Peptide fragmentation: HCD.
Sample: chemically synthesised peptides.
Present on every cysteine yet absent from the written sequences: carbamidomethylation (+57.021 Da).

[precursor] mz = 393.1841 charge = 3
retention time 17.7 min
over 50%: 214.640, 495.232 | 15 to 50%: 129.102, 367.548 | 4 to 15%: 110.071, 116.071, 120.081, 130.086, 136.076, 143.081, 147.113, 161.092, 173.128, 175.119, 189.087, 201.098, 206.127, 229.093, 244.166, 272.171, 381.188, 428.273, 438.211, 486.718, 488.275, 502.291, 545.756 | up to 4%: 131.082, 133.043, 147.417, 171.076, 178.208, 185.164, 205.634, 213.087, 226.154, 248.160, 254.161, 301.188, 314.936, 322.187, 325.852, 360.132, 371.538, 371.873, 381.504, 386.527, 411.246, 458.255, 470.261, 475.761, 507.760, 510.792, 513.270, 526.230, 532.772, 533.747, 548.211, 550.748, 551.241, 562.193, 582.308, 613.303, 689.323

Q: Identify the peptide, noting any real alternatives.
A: STNNMSDPRR
P(correct): 99%

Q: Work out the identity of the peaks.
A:
175.119	y1+
428.273	y3+
214.640	y3++
381.188	y6++
438.211	y7++
495.232	y8++
545.756	y9++
189.087	b2+
548.211	b5+
411.246	y3-NH3+
206.127	y3-NH3++
613.303	y5-NH3+
486.718	y8-NH3++
171.076	b2-H2O+
161.092	a2+
201.098	int(NN-CO)
213.087	int(DP)
229.093	int(NN)
254.161	int(PR)
360.132	int(NNM)

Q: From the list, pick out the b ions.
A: b2 and b5.